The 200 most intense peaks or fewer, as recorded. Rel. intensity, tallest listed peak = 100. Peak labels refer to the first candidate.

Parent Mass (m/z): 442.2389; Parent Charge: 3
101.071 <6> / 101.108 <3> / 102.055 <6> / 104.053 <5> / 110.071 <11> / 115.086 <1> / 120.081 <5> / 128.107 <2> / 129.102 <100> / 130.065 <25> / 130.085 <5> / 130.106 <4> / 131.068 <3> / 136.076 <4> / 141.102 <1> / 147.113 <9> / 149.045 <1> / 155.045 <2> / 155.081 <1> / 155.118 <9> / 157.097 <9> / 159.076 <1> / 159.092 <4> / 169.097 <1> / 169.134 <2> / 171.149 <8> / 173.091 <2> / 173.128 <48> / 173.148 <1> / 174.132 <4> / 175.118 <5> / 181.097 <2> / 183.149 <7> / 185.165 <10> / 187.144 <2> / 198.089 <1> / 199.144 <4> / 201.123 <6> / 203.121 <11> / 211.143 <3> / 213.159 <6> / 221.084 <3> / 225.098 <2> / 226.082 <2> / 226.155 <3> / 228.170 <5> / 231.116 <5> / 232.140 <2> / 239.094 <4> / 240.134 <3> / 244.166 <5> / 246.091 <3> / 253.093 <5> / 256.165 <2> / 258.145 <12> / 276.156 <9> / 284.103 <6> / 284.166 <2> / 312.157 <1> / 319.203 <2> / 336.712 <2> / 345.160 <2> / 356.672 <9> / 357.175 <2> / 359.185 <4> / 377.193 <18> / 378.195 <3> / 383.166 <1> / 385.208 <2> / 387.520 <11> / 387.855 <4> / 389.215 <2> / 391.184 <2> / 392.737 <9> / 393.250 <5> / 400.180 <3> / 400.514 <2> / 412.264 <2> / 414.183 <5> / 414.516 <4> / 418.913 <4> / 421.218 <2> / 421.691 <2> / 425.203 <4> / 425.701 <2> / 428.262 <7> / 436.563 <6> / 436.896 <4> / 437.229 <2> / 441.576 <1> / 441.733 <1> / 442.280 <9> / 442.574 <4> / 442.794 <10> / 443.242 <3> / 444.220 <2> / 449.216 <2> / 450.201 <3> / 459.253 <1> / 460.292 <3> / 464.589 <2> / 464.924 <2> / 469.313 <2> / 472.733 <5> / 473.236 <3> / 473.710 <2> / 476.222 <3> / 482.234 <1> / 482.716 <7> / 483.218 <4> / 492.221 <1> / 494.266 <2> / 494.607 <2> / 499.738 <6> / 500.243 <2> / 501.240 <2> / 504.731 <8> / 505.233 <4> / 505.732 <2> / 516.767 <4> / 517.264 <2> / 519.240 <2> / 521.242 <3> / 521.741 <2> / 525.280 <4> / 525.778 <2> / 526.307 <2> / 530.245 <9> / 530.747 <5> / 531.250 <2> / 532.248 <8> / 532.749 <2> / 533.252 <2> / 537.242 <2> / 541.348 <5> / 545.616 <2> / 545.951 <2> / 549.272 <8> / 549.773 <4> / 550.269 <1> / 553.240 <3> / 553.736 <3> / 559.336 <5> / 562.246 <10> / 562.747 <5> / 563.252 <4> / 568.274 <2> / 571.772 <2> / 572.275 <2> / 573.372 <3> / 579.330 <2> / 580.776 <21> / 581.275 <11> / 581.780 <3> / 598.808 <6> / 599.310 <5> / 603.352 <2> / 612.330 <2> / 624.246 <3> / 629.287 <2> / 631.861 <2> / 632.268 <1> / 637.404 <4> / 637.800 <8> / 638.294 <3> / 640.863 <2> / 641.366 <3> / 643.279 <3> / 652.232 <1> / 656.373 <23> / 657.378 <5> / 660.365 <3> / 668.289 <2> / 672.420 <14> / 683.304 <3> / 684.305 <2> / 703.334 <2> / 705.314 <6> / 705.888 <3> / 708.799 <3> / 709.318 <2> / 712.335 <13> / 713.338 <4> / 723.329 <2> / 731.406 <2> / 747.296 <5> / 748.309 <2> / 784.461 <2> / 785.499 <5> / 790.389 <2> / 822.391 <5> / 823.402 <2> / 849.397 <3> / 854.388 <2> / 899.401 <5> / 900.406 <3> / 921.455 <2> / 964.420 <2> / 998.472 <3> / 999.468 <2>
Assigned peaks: 101.071 imm(Q); 101.108 a1; 102.055 imm(E); 110.071 imm(H); 129.102 y1-H2O; 130.085 y1-NH3; 130.106 y1-H2O 13C; 147.113 y1; 155.118 b3-H2O++; 159.092 imm(W); 211.143 b2-NH3; 228.170 b2; 258.145 y2-H2O; 276.156 y2; 391.184 y3; 421.691 y6++; 436.563 precursor-NH3+++; 436.896 precursor-NH3+++ 13C; 437.229 precursor-NH3+++ 13C2; 450.201 y7++; 459.253 b8-NH3++; 499.738 y8++; 500.243 y8++ 13C; 516.767 b9-NH3++; 517.264 b9-NH3++ 13C; 519.240 y4; 525.280 b9++; 525.778 b9++ 13C; 549.272 y9++; 549.773 y9++ 13C; 550.269 y9++ 13C2; 598.808 y10++; 599.310 y10++ 13C; 705.314 y5; 899.401 y7; 900.406 y7 13C; 998.472 y8; 999.468 y8 13C
Likeliest peptide: KVVVGHWQDEK - confident, 99%
Modifications: none
Share of listed intensity explained: 28%
Backbone bonds with an ion: 10 of 10
From protein: L-arabinose isomerase (araA, A0A139LS01)
Location: 145-155
Measured neutral mass: 1323.695 Da
Order not fixed by the main ion series: none
Probable co-eluting peptide: TGSHVLAGTINQK (3+, m/z 442.58): 159.076 b2; 383.166 b4; 389.215 y3; 482.234 b5; 660.365 y6; 731.406 y7

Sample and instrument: Enzyme used for proteolysis: trypsin. The fragmentation method was HCD, and the measurements were made on Orbitrap Exploris 480.